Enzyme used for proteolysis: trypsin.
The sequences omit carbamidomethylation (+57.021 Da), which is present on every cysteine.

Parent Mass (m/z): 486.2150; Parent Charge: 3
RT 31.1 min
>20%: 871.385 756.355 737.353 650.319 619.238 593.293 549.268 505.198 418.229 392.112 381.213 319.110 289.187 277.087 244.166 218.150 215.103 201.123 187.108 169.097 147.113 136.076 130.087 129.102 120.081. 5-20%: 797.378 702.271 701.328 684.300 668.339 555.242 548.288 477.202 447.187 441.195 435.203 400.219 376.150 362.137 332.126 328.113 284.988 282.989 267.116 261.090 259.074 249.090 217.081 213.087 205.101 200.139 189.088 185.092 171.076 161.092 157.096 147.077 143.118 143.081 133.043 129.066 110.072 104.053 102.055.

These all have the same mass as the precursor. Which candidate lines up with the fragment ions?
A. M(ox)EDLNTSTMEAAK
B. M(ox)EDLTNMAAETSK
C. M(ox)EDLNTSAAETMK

Which one? A, M(ox)EDLNTSTMEAAK.

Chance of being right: 0.99
Assigned peaks: 102.06 = imm E, 104.05 = imm M, 129.10 = y1-H2O, 130.09 = y1-NH3, 143.08 = AA internal, 147.11 = y1, 161.09 = TS-CO internal, 171.08 = TS-H2O internal, 189.09 = TS internal, 200.14 = y2-H2O, 201.12 = y2-NH3, 213.09 = b2-CH4SO, 218.15 = y2, 249.09 = a2, 259.07 = b2-H2O, 261.09 = ME internal, 277.09 = b2, 289.19 = y3, 328.11 = b3-CH4SO, 332.13 = MEA internal, 362.14 = TME internal, 392.11 = b3, 400.22 = y4-H2O, 418.23 = y4, 441.20 = b4-CH4SO, 477.20 = a4, 505.20 = b4, 549.27 = y5, 555.24 = b5-CH4SO, 619.24 = b5, 650.32 = y6, 702.27 = b6-H2O, 737.35 = y7
Probably co-isolated: VDYPDYAK [z=2] - 215.10 = b2, 381.21 = y3, 593.29 = y5, 756.36 = y6, 871.39 = y7